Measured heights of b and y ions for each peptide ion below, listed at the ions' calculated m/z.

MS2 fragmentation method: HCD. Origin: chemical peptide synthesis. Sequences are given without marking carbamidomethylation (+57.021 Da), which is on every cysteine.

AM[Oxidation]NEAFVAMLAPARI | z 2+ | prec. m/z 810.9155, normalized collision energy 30
132.102;14 = y1
219.080;257 = b2
288.203;24 = y2
333.123;150 = b3
456.293;839 = y4
462.165;227 = b4
527.330;574 = y5
533.202;138 = b5
640.414;308 = y6
680.271;151 = b6
771.455;407 = y7
779.339;64 = b7
842.492;1000 = y8
850.376;47 = b8
941.560;585 = y9
981.417;32 = b9
1088.629;586 = y10
1094.501;28 = b10
1159.666;526 = y11
1288.708;101 = y12
1402.751;325 = y13

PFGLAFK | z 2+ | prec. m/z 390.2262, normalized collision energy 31
147.113;435 = y1
245.128;179 = b2
294.181;562 = y2
302.150;228 = b3
365.218;322 = y3
415.234;130 = b4
478.302;78 = y4
486.271;112 = b5
535.324;749 = y5
682.392;1000 = y6

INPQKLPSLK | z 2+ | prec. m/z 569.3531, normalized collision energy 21
147.113;56 = y1
228.134;191 = b2
260.197;38 = y2
347.229;3 = y3
444.282;64 = y4
453.246;7 = b4
455.790;1000 = y8^2+
512.811;112 = y9^2+
557.366;30 = y5
581.341;10 = b5
685.461;24 = y6
694.425;31 = b6
813.519;9 = y7
910.572;305 = y8
991.594;5 = b9

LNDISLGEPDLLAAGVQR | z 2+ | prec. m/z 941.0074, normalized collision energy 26
303.178;63 = y2
343.161;355 = b3
456.245;98 = b4
459.267;91 = y4
530.305;83 = y5
543.277;106 = b5
601.342;130 = y6
842.425;93 = b8
1039.589;1000 = y10
1168.632;128 = y11
1225.654;664 = y12
1338.738;259 = y13
1425.770;510 = y14

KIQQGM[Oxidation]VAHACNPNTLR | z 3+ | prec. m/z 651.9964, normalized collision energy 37
175.119;177 = y1
242.186;51 = b2
278.166;22 = b5^2+
288.203;54 = y2
351.684;19 = b6^2+
370.245;50 = b3
389.251;19 = y3
503.294;24 = y4
505.266;76 = b9^2+
540.785;20 = b10^2+
541.762;247 = y9^2+
555.325;24 = b5
577.280;119 = y10^2+
600.346;493 = y5
626.814;101 = y11^2+
677.821;22 = b12^2+
702.360;76 = b6
714.389;294 = y6
728.843;114 = y13^2+
792.872;71 = y14^2+
801.429;59 = b7
856.901;17 = y15^2+
872.466;120 = b8
874.420;674 = y7
913.443;47 = y16^2+
945.457;1000 = y8
1082.516;542 = y9
1153.553;388 = y10
1252.621;98 = y11
1456.678;20 = y13

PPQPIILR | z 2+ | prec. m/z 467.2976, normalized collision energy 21
175.119;85 = y1
195.113;60 = b2
257.689;5 = y4^2+
288.203;65 = y2
306.216;5 = y5^2+
323.171;168 = b3
370.245;61 = y6^2+
401.287;53 = y3
418.771;1000 = y7^2+
420.224;4 = b4
514.371;31 = y4
533.308;13 = b5
611.424;574 = y5
646.392;29 = b6
739.482;142 = y6
759.476;61 = b7
836.535;210 = y7

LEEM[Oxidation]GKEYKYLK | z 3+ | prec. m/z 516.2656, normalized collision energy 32
147.113;322 = y1
243.134;413 = b2
260.197;199 = y2
352.668;4 = b6^2+
357.713;84 = y5^2+
372.177;35 = b3
417.189;6 = b7^2+
422.234;6 = y6^2+
423.260;178 = y3
486.282;17 = y7^2+
514.792;79 = y8^2+
519.212;9 = b4
551.355;72 = y4
562.768;11 = b9^2+
576.233;4 = b5
588.310;255 = y9^2+
652.831;745 = y10^2+
700.842;17 = b11^2+
704.328;11 = b6
714.419;109 = y5
717.353;1000 = y11^2+
833.371;18 = b7
843.461;128 = y6
971.556;16 = y7
996.434;6 = b8
1028.578;88 = y8
1124.529;7 = b9
1175.613;15 = y9
1287.593;26 = b10

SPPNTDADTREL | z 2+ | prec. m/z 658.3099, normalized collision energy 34
132.102;7 = y1
185.092;364 = b2
261.145;5 = y2
282.145;45 = b3
396.188;18 = b4
417.246;20 = y3
460.720;3 = y8^2+
497.235;8 = b5
518.293;537 = y4
566.267;184 = y10^2+
612.262;7 = b6
614.794;670 = y11^2+
633.320;52 = y5
683.299;4 = b7
704.357;194 = y6
798.326;7 = b8
819.384;111 = y7
920.432;141 = y8
1034.475;196 = y9
1131.528;1000 = y10
1228.580;4 = y11

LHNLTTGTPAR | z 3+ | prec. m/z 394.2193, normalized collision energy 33
172.108;305 = y3^2+
175.119;440 = y1
222.632;14 = y4^2+
246.156;224 = y2
251.150;625 = b2
290.166;45 = b5^2+
343.209;1000 = y3
365.193;617 = b3
444.257;118 = y4
478.277;163 = b4
501.278;339 = y5
579.325;35 = b5
602.326;209 = y6
703.373;8 = y7
737.394;21 = b7

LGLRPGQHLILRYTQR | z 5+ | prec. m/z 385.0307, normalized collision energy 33
171.113;89 = b2
175.119;252 = y1
303.178;39 = y2
362.198;42 = y5^2+
400.572;238 = y9^3+
404.225;73 = y3
418.741;155 = y6^2+
430.248;62 = b8^2+
475.283;862 = y7^2+
494.616;99 = y12^3+
531.825;1000 = y8^2+
546.650;109 = y13^3+
567.289;97 = y4
600.354;353 = y9^2+
692.894;29 = y11^2+
722.431;30 = b7
741.420;29 = y12^2+